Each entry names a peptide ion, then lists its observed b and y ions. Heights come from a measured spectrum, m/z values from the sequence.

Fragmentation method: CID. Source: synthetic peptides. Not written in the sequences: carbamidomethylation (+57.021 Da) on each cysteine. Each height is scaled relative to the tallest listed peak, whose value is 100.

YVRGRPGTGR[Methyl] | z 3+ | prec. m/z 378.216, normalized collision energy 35
• m/z 632.363, intensità 2 b(5)
• m/z 501.278, intensità 84 y(5)
• m/z 485.289, intensità 2 y(9)²⁺
• m/z 476.262, intensità 2 b(4)
• m/z 472.757, intensità 17 b(9)²⁺
• m/z 444.246, intensità 3 b(8)²⁺
• m/z 435.754, intensità 5 y(8)²⁺
• m/z 419.240, intensità 8 b(3)
• m/z 404.225, intensità 21 y(4)
• m/z 393.722, intensità 1 b(7)²⁺
• m/z 365.211, intensità 6 b(6)²⁺
• m/z 357.704, intensità 48 y(7)²⁺
• m/z 347.204, intensità 15 y(3)
• m/z 329.193, intensità 7 y(6)²⁺
• m/z 316.685, intensità 100 b(5)²⁺
• m/z 263.139, intensità 9 b(2)
• m/z 251.143, intensità 25 y(5)²⁺
• m/z 246.156, intensità 8 y(2)
• m/z 189.135, intensità 5 y(1)

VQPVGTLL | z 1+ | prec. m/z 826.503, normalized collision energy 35
• m/z 695.409, intensità 47 b(7)
• m/z 599.376, intensità 100 y(6)
• m/z 582.325, intensità 10 b(6)
• m/z 481.277, intensità 2 b(5)
• m/z 424.255, intensità 3 b(4)

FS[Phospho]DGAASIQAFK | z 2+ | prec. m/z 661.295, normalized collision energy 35
• m/z 1175.477, intensità 18 b(11)
• m/z 1174.514, intensità 28 y(11)
• m/z 1028.408, intensità 3 b(10)
• m/z 1007.516, intensità 7 y(10)
• m/z 957.371, intensità 2 b(9)
• m/z 892.489, intensità 10 y(9)
• m/z 835.467, intensità 6 y(8)
• m/z 829.313, intensità 4 b(8)
• m/z 764.430, intensità 37 y(7)
• m/z 716.229, intensità 53 b(7)
• m/z 693.393, intensità 29 y(6)
• m/z 629.197, intensità 100 b(6)
• m/z 606.361, intensità 16 y(5)
• m/z 558.160, intensità 14 b(5)
• m/z 504.261, intensità 5 y(10)²⁺
• m/z 493.277, intensità 18 y(4)
• m/z 487.122, intensità 8 b(4)
• m/z 430.101, intensità 6 b(3)
• m/z 418.237, intensità 2 y(8)²⁺
• m/z 382.719, intensità 10 y(7)²⁺
• m/z 365.218, intensità 15 y(3)
• m/z 347.200, intensità 3 y(6)²⁺
• m/z 315.074, intensità 3 b(2)
• m/z 294.181, intensità 9 y(2)

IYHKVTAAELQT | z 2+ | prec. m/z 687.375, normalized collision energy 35
• m/z 1126.625, intensità 16 b(10)
• m/z 1097.595, intensità 2 y(10)
• m/z 1013.541, intensità 14 b(9)
• m/z 960.536, intensità 5 y(9)
• m/z 884.499, intensità 13 b(8)
• m/z 832.441, intensità 2 y(8)
• m/z 813.462, intensità 8 b(7)
• m/z 742.425, intensità 8 b(6)
• m/z 733.373, intensità 3 y(7)
• m/z 641.377, intensità 8 b(5)
• m/z 632.325, intensità 4 y(6)
• m/z 630.833, intensità 3 y(11)²⁺
• m/z 627.846, intensità 100 b(11)²⁺
• m/z 563.816, intensità 10 b(10)²⁺
• m/z 561.288, intensità 4 y(5)
• m/z 549.301, intensità 22 y(10)²⁺
• m/z 542.309, intensità 4 b(4)
• m/z 507.274, intensità 2 b(9)²⁺
• m/z 490.251, intensità 10 y(4)
• m/z 442.753, intensità 2 b(8)²⁺
• m/z 414.214, intensità 5 b(3)
• m/z 371.716, intensità 2 b(6)²⁺
• m/z 361.208, intensità 3 y(3)
• m/z 248.124, intensità 3 y(2)

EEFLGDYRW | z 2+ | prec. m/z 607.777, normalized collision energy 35
• m/z 1010.458, intensità 6 b(8)
• m/z 956.462, intensità 13 y(7)
• m/z 854.357, intensità 1 b(7)
• m/z 809.394, intensità 22 y(6)
• m/z 696.310, intensità 100 y(5)
• m/z 691.293, intensità 4 b(6)
• m/z 639.289, intensità 15 y(4)
• m/z 576.266, intensità 3 b(5)
• m/z 524.262, intensità 27 y(3)
• m/z 519.245, intensità 8 b(4)
• m/z 505.733, intensità 3 b(8)²⁺
• m/z 478.735, intensità 15 y(7)²⁺
• m/z 406.161, intensità 7 b(3)
• m/z 405.201, intensità 2 y(6)²⁺
• m/z 361.198, intensità 14 y(2)
• m/z 259.092, intensità 5 b(2)
• m/z 205.097, intensità 5 y(1)

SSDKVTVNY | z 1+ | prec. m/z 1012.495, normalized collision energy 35
• m/z 838.430, intensità 5 y(7)
• m/z 831.421, intensità 24 b(8)
• m/z 723.404, intensità 8 y(6)
• m/z 717.378, intensità 100 b(7)
• m/z 618.309, intensità 24 b(6)
• m/z 595.309, intensità 2 y(5)
• m/z 517.262, intensità 55 b(5)
• m/z 418.193, intensità 10 b(4)

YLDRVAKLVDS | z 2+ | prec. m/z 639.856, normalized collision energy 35
• m/z 1058.636, intensità 5 b(9)
• m/z 1002.558, intensità 5 y(9)
• m/z 959.567, intensità 28 b(8)
• m/z 887.531, intensità 4 y(8)
• m/z 846.483, intensità 56 b(7)
• m/z 731.430, intensità 3 y(7)
• m/z 718.388, intensità 52 b(6)
• m/z 647.351, intensità 9 b(5)
• m/z 632.361, intensità 43 y(6)
• m/z 587.335, intensità 96 b(10)²⁺
• m/z 561.324, intensità 13 y(5)
• m/z 558.325, intensità 4 y(10)²⁺
• m/z 548.283, intensità 12 b(4)
• m/z 529.821, intensità 100 b(9)²⁺
• m/z 501.783, intensità 4 y(9)²⁺
• m/z 480.287, intensità 56 b(8)²⁺
• m/z 444.269, intensità 20 y(8)²⁺
• m/z 433.229, intensità 7 y(4)
• m/z 423.745, intensità 12 b(7)²⁺
• m/z 392.182, intensità 5 b(3)
• m/z 320.145, intensità 5 y(3)
• m/z 277.155, intensità 4 b(2)
• m/z 221.077, intensità 4 y(2)

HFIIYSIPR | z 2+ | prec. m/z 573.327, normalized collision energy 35
• m/z 1008.588, intensità 28 y(8)
• m/z 874.482, intensità 2 b(7)
• m/z 861.519, intensità 100 y(7)
• m/z 761.398, intensità 2 b(6)
• m/z 748.435, intensità 46 y(6)
• m/z 674.366, intensità 4 b(5)
• m/z 635.351, intensità 27 y(5)
• m/z 511.303, intensità 11 b(4)
• m/z 472.288, intensità 9 y(4)
• m/z 398.219, intensità 14 b(3)
• m/z 385.256, intensità 3 y(3)
• m/z 381.203, intensità 4 b(6)²⁺
• m/z 285.135, intensità 46 b(2)
• m/z 272.172, intensità 4 y(2)

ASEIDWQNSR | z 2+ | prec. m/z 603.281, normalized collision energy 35
• m/z 1047.485, intensità 6 y(8)
• m/z 1031.443, intensità 3 b(9)
• m/z 944.411, intensità 6 b(8)
• m/z 918.443, intensità 35 y(7)
• m/z 830.368, intensità 11 b(7)
• m/z 805.359, intensità 100 y(6)
• m/z 702.309, intensità 15 b(6)
• m/z 690.332, intensità 47 y(5)
• m/z 567.762, intensità 10 y(9)²⁺
• m/z 524.246, intensità 17 y(8)²⁺
• m/z 516.230, intensità 19 b(5)
• m/z 504.252, intensità 35 y(4)
• m/z 459.725, intensità 5 y(7)²⁺
• m/z 403.183, intensità 4 y(6)²⁺
• m/z 401.203, intensità 15 b(4)
• m/z 376.194, intensità 24 y(3)
• m/z 288.119, intensità 13 b(3)
• m/z 262.151, intensità 7 y(2)

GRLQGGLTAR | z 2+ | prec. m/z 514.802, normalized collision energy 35
• m/z 854.484, intensità 48 b(9)
• m/z 815.473, intensità 66 y(8)
• m/z 783.447, intensità 28 b(8)
• m/z 702.389, intensità 50 y(7)
• m/z 682.399, intensità 33 b(7)
• m/z 574.331, intensità 100 y(6)
• m/z 569.315, intensità 9 b(6)
• m/z 517.309, intensità 2 y(5)
• m/z 486.291, intensità 9 y(9)²⁺
• m/z 460.288, intensità 7 y(4)
• m/z 455.272, intensità 17 b(4)
• m/z 427.746, intensità 6 b(9)²⁺
• m/z 408.240, intensità 4 y(8)²⁺
• m/z 392.227, intensità 6 b(8)²⁺
• m/z 351.698, intensità 2 y(7)²⁺
• m/z 347.204, intensità 14 y(3)
• m/z 327.214, intensità 12 b(3)
• m/z 285.161, intensità 3 b(6)²⁺
• m/z 246.156, intensità 7 y(2)
• m/z 214.130, intensità 20 b(2)
• m/z 175.119, intensità 36 y(1)

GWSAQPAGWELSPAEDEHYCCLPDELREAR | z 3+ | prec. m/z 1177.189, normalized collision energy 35
• m/z 1847.816, intensità 1 y(14)
• m/z 1682.745, intensità 2 b(16)
• m/z 1643.730, intensità 3 y(28)²⁺
• m/z 1642.706, intensità 2 b(28)²⁺
• m/z 1564.695, intensità 4 y(26)²⁺
• m/z 1500.666, intensità 100 y(25)²⁺
• m/z 1452.140, intensità 1 y(24)²⁺
• m/z 1443.592, intensità 2 b(25)²⁺
• m/z 1418.651, intensità 3 y(11)
• m/z 1416.621, intensità 16 y(23)²⁺
• m/z 1388.110, intensità 7 y(22)²⁺
• m/z 1295.071, intensità 11 y(21)²⁺
• m/z 1273.031, intensità 1 b(22)²⁺
• m/z 1270.585, intensità 2 b(12)
• m/z 1230.550, intensità 8 y(20)²⁺
• m/z 1136.474, intensità 3 b(20)²⁺
• m/z 1130.491, intensità 19 y(18)²⁺
• m/z 1098.590, intensità 1 y(9)
• m/z 1081.965, intensità 1 y(17)²⁺
• m/z 1070.469, intensità 3 b(10)
• m/z 1056.458, intensità 2 b(19)²⁺
• m/z 1046.447, intensità 1 y(16)²⁺
• m/z 985.506, intensità 2 y(8)
• m/z 981.925, intensità 2 y(15)²⁺
• m/z 974.927, intensità 1 b(18)²⁺
• m/z 941.426, intensità 3 b(9)
• m/z 924.412, intensità 12 y(14)²⁺
• m/z 859.891, intensità 4 y(13)²⁺
• m/z 791.361, intensità 4 y(12)²⁺
• m/z 773.426, intensità 5 y(6)
• m/z 755.347, intensità 2 b(8)
• m/z 709.829, intensità 3 y(11)²⁺
• m/z 698.326, intensità 2 b(7)
• m/z 644.384, intensità 1 y(5)
• m/z 549.799, intensità 1 y(9)²⁺
• m/z 530.236, intensità 2 b(5)
• m/z 493.257, intensità 1 y(8)²⁺
• m/z 402.177, intensità 1 b(4)

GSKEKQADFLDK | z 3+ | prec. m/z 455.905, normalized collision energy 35
• m/z 991.484, intensità 2 b(9)
• m/z 844.416, intensità 5 b(8)
• m/z 836.415, intensità 7 y(7)
• m/z 729.389, intensità 4 b(7)
• m/z 708.356, intensità 49 y(6)
• m/z 658.352, intensità 4 b(6)
• m/z 654.843, intensità 2 y(11)²⁺
• m/z 637.319, intensità 37 y(5)
• m/z 611.327, intensità 36 y(10)²⁺
• m/z 610.301, intensità 100 b(11)²⁺
• m/z 552.788, intensità 14 b(10)²⁺
• m/z 547.280, intensità 31 y(9)²⁺
• m/z 530.293, intensità 37 b(5)
• m/z 522.292, intensità 48 y(4)
• m/z 496.246, intensità 11 b(9)²⁺
• m/z 482.759, intensità 13 y(8)²⁺
• m/z 422.712, intensità 39 b(8)²⁺
• m/z 418.711, intensità 5 y(7)²⁺
• m/z 402.198, intensità 33 b(4)
• m/z 375.224, intensità 16 y(3)
• m/z 365.198, intensità 12 b(7)²⁺
• m/z 329.680, intensità 12 b(6)²⁺
• m/z 319.163, intensità 1 y(5)²⁺
• m/z 273.156, intensità 5 b(3)
• m/z 265.650, intensità 4 b(5)²⁺
• m/z 262.140, intensità 16 y(2)
• m/z 261.650, intensità 4 y(4)²⁺
• m/z 147.113, intensità 15 y(1)
• m/z 145.061, intensità 3 b(2)

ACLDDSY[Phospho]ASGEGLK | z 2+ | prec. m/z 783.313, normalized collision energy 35
• m/z 1419.513, intensità 13 b(13)
• m/z 1334.551, intensità 52 y(12)
• m/z 1306.429, intensità 27 b(12)
• m/z 1249.408, intensità 14 b(11)
• m/z 1221.467, intensità 92 y(11)
• m/z 1120.365, intensità 2 b(10)
• m/z 1106.440, intensità 100 y(10)
• m/z 1063.344, intensità 12 b(9)
• m/z 991.413, intensità 50 y(9)
• m/z 976.312, intensità 15 b(8)
• m/z 905.275, intensità 24 b(7)
• m/z 904.381, intensità 31 y(8)
• m/z 747.795, intensità 42 y(13)²⁺
• m/z 667.779, intensità 36 y(12)²⁺
• m/z 662.245, intensità 27 b(6)
• m/z 661.352, intensità 64 y(7)
• m/z 611.237, intensità 7 y(11)²⁺
• m/z 590.314, intensità 32 y(6)
• m/z 575.213, intensità 19 b(5)
• m/z 553.724, intensità 3 y(10)²⁺
• m/z 503.282, intensità 25 y(5)
• m/z 496.210, intensità 6 y(9)²⁺
• m/z 460.186, intensità 18 b(4)
• m/z 452.694, intensità 3 y(8)²⁺
• m/z 446.261, intensità 10 y(4)
• m/z 345.159, intensità 13 b(3)
• m/z 331.179, intensità 5 y(7)²⁺
• m/z 317.218, intensità 11 y(3)
• m/z 260.197, intensità 1 y(2)
• m/z 232.075, intensità 10 b(2)